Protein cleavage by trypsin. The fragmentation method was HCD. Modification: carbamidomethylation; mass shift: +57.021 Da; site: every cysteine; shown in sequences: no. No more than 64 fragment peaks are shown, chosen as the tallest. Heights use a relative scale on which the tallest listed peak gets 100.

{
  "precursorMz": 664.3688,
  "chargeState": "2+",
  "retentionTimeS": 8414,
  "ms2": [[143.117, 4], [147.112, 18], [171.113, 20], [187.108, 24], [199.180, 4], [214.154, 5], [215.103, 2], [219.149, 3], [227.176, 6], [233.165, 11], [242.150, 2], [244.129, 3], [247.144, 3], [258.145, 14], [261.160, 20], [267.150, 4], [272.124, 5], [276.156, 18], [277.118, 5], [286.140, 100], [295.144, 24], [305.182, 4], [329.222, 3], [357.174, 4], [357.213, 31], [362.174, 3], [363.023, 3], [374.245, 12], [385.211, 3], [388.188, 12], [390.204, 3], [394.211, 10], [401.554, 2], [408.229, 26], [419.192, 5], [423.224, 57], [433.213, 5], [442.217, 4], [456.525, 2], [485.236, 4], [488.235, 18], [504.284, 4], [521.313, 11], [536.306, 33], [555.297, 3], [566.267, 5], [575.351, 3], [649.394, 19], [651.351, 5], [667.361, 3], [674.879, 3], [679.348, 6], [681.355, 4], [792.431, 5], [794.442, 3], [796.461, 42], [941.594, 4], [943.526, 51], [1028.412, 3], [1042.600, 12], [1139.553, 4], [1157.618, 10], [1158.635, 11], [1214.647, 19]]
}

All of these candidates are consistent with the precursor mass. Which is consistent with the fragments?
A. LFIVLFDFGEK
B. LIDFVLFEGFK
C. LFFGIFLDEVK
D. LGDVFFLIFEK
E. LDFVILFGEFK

The answer is D. Ion matches (b and y): 5 for A, 3 for B, 4 for C, 15 for D and 3 for E.

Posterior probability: 0.99
Fragment annotation: {"286.140": "b3", "423.224": "y3", "943.526": "y7", "796.461": "y6", "536.306": "y4", "357.213": "a4", "408.229": "FFL internal", "295.144": "FF internal", "187.108": "DV-CO internal", "171.113": "b2", "261.160": "FL internal", "649.394": "y5", "1214.647": "y10", "276.156": "y2", "147.112": "y1", "258.145": "a3", "374.245": "FLI internal", "1042.600": "y8", "521.313": "FFLI internal", "233.165": "FL-CO internal", "394.211": "VFF internal", "1157.618": "y9", "679.348": "b6", "227.176": "LI internal", "277.118": "FE internal", "651.351": "a6", "272.124": "GDV internal", "792.431": "b7", "419.192": "GDVF internal", "199.180": "LI-CO internal", "267.150": "FF-CO internal", "143.117": "a2", "390.204": "IFE internal", "219.149": "VF-CO internal", "362.174": "DVF internal", "385.211": "b4", "247.144": "VF internal", "215.103": "DV internal"}